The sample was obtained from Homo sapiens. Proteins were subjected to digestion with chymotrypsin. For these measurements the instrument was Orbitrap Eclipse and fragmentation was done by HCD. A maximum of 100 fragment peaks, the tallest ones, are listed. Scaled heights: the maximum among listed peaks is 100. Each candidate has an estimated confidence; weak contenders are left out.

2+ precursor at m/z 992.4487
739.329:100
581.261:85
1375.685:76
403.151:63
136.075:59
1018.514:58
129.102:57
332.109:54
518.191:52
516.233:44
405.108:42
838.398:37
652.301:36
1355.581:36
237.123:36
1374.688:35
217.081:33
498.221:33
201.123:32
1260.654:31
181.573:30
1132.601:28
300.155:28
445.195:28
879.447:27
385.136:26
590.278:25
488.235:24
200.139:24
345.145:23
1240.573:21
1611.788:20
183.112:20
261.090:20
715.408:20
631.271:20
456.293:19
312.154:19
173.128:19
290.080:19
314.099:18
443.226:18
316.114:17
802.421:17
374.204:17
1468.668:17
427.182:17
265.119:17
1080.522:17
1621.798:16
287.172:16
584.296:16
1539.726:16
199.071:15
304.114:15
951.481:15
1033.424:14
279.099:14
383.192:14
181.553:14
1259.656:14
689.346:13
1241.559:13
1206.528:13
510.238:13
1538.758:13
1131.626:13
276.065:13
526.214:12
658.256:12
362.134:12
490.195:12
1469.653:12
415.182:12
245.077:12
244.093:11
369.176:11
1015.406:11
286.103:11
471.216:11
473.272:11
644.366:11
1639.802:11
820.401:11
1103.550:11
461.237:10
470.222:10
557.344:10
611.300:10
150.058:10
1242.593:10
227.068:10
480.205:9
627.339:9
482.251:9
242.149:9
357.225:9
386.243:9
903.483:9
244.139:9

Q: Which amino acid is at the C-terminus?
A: Residue: methionine (M).

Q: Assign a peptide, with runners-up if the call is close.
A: LSEDALDC[Carbamidomethyl]EIVSAKSSEM
Est. probability: 99%

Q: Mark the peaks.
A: 150.06 -> y1 | 173.13 -> a2 | 183.11 -> b2-H2O | 201.12 -> b2 | 261.09 -> y2-H2O | 279.10 -> y2 | 286.10 -> SSE-H2O internal | 287.17 -> SAK internal | 300.16 -> DAL internal | 304.11 -> SSE internal | 312.15 -> b3-H2O | 314.10 -> SED-H2O internal | 316.11 -> EDA internal | 332.11 -> SED internal | 374.20 -> SAKS internal | 386.24 -> VSAK internal | 405.11 -> DC[Carbamidomethyl]E internal | 415.18 -> DALD internal | 427.18 -> b4-H2O | 445.20 -> b4 | 488.24 -> a5 | 498.22 -> b5-H2O | 516.23 -> b5 | 518.19 -> LDC[Carbamidomethyl]E internal | 581.26 -> y5 | 611.30 -> b6-H2O | 652.30 -> y6 | 739.33 -> y7 | 838.40 -> y8 | 951.48 -> y9 | 1015.41 -> b9-H2O | 1033.42 -> b9 | 1080.52 -> y10 | 1240.57 -> y11 | 1355.58 -> y12 | 1468.67 -> y13 | 1539.73 -> y14

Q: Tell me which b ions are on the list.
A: b2, b4, b5 and b9.

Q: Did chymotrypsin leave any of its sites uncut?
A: 2: after L1 and L6.

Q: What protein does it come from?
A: Adenylyl cyclase-associated protein 2 (CAP2, P40123), residues 423 to 440.